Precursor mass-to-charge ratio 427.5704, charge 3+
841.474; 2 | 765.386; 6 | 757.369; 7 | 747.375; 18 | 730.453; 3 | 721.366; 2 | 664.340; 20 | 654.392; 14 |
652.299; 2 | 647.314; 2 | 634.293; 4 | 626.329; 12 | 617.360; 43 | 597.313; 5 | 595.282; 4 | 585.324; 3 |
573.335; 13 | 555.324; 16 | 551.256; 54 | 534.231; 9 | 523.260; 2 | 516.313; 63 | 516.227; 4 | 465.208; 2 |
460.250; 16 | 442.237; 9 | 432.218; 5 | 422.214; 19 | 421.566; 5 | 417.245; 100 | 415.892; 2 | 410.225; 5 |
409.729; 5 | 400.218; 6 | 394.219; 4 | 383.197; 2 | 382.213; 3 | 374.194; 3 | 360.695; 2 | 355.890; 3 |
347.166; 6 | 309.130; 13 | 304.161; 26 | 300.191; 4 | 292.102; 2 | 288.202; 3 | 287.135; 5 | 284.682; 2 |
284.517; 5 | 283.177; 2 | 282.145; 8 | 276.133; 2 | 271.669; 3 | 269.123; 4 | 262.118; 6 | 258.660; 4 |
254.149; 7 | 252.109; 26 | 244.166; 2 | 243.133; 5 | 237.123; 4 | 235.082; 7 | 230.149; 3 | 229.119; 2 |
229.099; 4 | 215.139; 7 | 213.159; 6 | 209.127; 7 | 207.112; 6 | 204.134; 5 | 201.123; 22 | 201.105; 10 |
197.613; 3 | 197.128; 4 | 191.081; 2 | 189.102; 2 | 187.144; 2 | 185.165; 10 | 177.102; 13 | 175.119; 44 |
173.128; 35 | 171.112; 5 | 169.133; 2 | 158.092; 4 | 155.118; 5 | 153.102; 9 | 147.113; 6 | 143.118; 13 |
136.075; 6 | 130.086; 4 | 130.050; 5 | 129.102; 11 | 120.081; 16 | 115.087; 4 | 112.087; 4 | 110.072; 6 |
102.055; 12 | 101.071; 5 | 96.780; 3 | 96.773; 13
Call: NHGLELTVLER - firm
PTMs: none
Calculated monoisotopic mass: 1279.6884 Da
Matched intensity: 65%
Bond coverage: 9 of 10
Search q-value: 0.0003
Stretches of unproven order: N1-H2
Peaks accounted for: y3 (417.245), y4 (516.313), b5 (551.256), y1 (175.119), y5 (617.360), int. TV-CO (173.128), b2 (252.109), y2 (304.161), int. TV (201.123), b6 (664.340), b4 (422.214), b7-H2O (747.375), b3 (309.130), int. GL-CO (143.118), immonium E (102.055), int. VL-CO (185.165), b5-NH3 (534.231), int. LT (215.139), b2-NH3 (235.082), y3++ (209.127), immonium H (110.072), int. VL (213.159), b7 (765.386), y3-NH3 (400.218), int. GL (171.112), y2-NH3 (287.135), int. LE (243.133), p-H2O+++ (421.566), a4 (394.219), y4++ (258.660), int. LT-H2O (197.128), immonium R-NH3 (112.087), y1-NH3 (158.092), b7-H2O++ (374.194), b3-NH3 (292.102), b5++ (276.133), b7++ (383.197), y7-H2O (841.474), a5 (523.260), int. LT-CO (187.144), b6-NH3 (647.314)

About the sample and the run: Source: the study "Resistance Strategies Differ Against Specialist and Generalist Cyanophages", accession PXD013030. The peptides come from proteins digested with trypsin. Peptides were fragmented with HCD and the spectra were recorded on Q Exactive.